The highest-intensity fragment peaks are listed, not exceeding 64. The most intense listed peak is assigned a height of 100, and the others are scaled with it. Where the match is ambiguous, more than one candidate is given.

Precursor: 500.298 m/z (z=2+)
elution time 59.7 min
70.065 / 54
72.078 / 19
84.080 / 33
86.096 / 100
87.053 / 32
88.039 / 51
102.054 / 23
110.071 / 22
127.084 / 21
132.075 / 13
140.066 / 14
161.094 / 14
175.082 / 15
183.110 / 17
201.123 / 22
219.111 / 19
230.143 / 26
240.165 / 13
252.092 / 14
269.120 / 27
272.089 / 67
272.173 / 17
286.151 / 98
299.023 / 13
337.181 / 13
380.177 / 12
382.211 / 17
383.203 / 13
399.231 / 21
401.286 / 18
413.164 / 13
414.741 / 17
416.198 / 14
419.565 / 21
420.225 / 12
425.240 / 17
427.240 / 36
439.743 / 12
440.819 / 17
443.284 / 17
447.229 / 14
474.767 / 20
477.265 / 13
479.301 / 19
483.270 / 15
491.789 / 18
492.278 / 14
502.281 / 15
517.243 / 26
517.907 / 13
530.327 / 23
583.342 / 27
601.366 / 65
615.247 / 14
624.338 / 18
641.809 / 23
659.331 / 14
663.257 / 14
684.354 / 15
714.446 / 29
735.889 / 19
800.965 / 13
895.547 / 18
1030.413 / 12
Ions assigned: 86.096 [immonium L/I], 102.054 [immonium E], 269.120 [b2-NH3], 286.151 [b2], 382.211 [b3-NH3], 399.231 [b3], 401.286 [y3], 443.284 [y7(2+)], 491.789 [parent-NH3(2+)], 530.327 [y4], 601.366 [y5], 714.446 [y6]
Putative IDs:
- NK[Carbamyl]LAELLR (prob. 85%)
Calculated monoisotopic mass: 998.5873 Da; Protein: Heat shock cognate protein 80 (L484_020213, W9RXY8); Precursor neutral mass: 998.581 Da; Stretches of unproven order: L6-R8

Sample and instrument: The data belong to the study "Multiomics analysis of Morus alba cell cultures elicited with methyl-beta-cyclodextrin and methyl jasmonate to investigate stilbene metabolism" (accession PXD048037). In terms of species, the sample is from Morus alba. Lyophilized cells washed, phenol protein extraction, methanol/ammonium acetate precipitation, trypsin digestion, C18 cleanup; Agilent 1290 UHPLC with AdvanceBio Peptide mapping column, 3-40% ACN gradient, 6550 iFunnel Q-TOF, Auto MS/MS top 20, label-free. The enzyme used for digestion was trypsin. Instrument: 6550 iFunnel Q-TOF LC/MS; fragmentation: CID.